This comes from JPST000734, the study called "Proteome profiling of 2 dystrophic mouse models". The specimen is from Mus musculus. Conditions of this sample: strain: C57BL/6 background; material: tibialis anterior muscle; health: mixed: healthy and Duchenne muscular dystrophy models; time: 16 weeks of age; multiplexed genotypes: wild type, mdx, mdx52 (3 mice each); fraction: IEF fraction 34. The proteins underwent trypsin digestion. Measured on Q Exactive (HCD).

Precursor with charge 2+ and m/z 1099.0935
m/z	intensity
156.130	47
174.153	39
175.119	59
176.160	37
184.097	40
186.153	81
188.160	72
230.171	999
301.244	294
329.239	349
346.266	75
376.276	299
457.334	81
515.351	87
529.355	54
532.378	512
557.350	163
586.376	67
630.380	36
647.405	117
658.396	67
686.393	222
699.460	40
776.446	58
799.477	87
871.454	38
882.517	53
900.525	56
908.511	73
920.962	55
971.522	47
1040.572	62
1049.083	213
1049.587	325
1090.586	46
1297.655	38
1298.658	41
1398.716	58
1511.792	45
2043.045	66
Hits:
1. (+229.16)-VK(+100.02)ELTYQTEEDRK(+229.16) (90%)
Theoretical neutral mass: 2196.1680 Da
Intensity explained: 71%
Cleavages seen: 9 of 12
Order not fixed by the main ion series: Y6-E9
Labelled peaks: 376.276 y1; 532.378 y2; 647.405 y3; 776.446 y4; 1297.655 y8; 1398.716 y9; 1511.792 y10; 329.239 b1; 557.350 b2; 686.393 b3; 799.477 b4; 900.525 b5; 515.351 y2-NH3; 630.380 y3-NH3; 882.517 b5-H2O; 301.244 a1; 529.355 a2; 658.396 a3; 1090.586 precursor-NH3^2; 230.171 tag ion; 1298.658 y8 isotope